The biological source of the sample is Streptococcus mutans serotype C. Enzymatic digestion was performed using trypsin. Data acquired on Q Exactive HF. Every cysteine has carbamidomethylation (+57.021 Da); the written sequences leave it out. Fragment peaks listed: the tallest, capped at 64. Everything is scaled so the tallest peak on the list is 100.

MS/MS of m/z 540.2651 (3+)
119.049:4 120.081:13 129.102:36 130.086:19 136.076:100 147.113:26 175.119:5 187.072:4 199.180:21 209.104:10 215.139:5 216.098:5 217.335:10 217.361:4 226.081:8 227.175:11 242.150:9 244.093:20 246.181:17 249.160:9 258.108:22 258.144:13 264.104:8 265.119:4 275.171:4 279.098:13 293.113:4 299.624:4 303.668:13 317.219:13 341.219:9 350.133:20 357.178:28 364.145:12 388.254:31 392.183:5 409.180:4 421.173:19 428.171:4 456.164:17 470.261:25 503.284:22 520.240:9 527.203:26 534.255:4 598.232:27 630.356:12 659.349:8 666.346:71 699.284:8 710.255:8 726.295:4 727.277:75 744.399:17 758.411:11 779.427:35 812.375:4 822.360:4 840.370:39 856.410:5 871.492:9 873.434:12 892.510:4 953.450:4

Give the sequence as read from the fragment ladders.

Precursor neutral mass is 1617.773 Da (m/z 540.2651, charge state 3+).

y ions in order from the C-terminus, measured from water plus a proton (19.018):
y1 147.113: +128.095 = K
y2 246.181: +99.068 = V
y3 317.219: +71.038 = A
y4 388.254: +71.035 = A
y5 503.284: +115.030 = D
y6 666.346: +163.062 = Y
y7 779.427: +113.081 = L/I
y8 892.510: +113.083 = L/I
Remaining mass between the last y ion and MH+: 726.27 = a gap that this step does not resolve

b series, N-terminal end first, starting from the mass of a proton (1.007):
b(n) 456.164: +455.157 = a gap that this step does not resolve
b(n) 527.203: +71.039 = A
b(n) 598.232: +71.029 = A
b(n) 727.277: +129.045 = a mass that would fit E
b(n) 840.370: +113.093 = L/I
b(n) 953.450: +113.080 = L/I

Sequence with mass gaps: {455.157}AA{129.045}LLYDAAVK. L = Leu or Ile.

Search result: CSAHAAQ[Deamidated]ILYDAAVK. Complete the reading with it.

The gap of 455.157 is C[Carbamidomethyl]SAH, calculated 455.159.
The gap of 129.045 is Q[Deamidated], calculated 129.043.
Calculated mass 1617.782 Da; observed 1617.773 Da.

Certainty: 99%
Marked peaks: 136.076 is immonium Y; 727.277 is b7; 666.346 is y6; 840.370 is b8; 129.102 is y1-H2O; 779.427 is y7; 388.254 is y4; 357.178 is DAAV internal; 598.232 is b6; 527.203 is b5; 147.113 is y1; 258.108 is DAA internal; 503.284 is y5; 199.180 is IL-CO internal; 350.133 is YDA internal; 130.086 is y1-NH3; 421.173 is YDAA internal; 246.181 is y2; 456.164 is b4; 279.098 is YD internal; 317.219 is y3; 364.145 is b7^2; 227.175 is IL internal; 209.104 is AH internal; 242.150 is AAV internal; 710.255 is b7-NH3; 264.104 is b5^2; 699.284 is a7; 392.183 is LYD internal; 822.360 is b8-H2O; 953.450 is b9; 187.072 is DA internal; 812.375 is a8; 299.624 is b6^2; 428.171 is a4; 892.510 is y8; 409.180 is HAAQ[Deamidated] internal